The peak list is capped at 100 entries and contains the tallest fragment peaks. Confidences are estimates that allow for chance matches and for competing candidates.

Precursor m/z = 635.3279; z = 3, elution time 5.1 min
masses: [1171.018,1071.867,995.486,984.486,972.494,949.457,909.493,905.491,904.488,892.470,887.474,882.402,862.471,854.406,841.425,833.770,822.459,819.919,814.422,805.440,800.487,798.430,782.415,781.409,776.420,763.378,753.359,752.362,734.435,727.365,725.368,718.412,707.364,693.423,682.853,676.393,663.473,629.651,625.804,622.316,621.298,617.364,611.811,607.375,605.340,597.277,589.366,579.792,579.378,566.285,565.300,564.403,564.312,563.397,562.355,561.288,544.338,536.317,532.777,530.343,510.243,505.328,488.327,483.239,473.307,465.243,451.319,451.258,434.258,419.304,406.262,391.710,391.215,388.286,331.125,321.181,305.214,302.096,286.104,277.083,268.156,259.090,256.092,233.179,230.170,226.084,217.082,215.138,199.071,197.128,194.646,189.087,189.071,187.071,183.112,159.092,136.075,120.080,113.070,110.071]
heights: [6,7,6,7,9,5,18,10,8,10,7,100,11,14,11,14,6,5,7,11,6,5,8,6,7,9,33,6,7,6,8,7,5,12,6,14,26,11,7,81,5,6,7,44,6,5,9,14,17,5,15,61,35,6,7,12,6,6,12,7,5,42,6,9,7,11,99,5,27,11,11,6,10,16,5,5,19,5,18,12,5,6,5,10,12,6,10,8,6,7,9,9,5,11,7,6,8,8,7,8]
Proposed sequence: [+304.2071]-EMGMEISENQK[+304.2071] (confidence 0.99)
PTMs: a TMTpro tag on the N-terminus and a TMTpro tag on K11 | Formula: C67[13C]14H136N16[15N]4O27S2 | Precursor error: -3.0 ppm | Backbone bonds with an ion: 10 of 10 | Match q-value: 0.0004 | Protein: Spermatogenesis-associated protein 13 (SPATA13, Q96N96) | Residues: 568-578 | Species: Homo sapiens
Peak identities: {"y1": 451.319, "y2": 579.378, "y3": 693.423, "y4": 822.459, "y5": 909.493, "b1": 434.258, "b2": 565.300, "b3": 622.316, "b4": 753.359, "b5": 882.402, "b6": 995.486, "y2-NH3": 562.355, "y3-NH3": 676.393, "y4-NH3": 805.440, "y5-NH3": 892.470, "a1": 406.262, "a4": 725.368, "a5": 854.406, "precursor-NH3³⁺": 629.651, "internal SEN": 331.125, "cleaved tag": 305.214}

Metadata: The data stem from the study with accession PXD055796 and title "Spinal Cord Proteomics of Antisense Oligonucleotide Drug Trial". Species of origin: Homo sapiens. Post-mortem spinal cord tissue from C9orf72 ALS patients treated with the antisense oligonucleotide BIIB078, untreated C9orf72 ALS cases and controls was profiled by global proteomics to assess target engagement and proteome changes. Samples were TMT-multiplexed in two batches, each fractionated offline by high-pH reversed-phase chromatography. Sample conditions: run type: fraction series; material: spinal cord tissue; extract: high-pH reversed-phase peptide fraction; fraction: 58. For digestion, trypsin was used. Which instrument and fragmentation? Orbitrap Astral and HCD.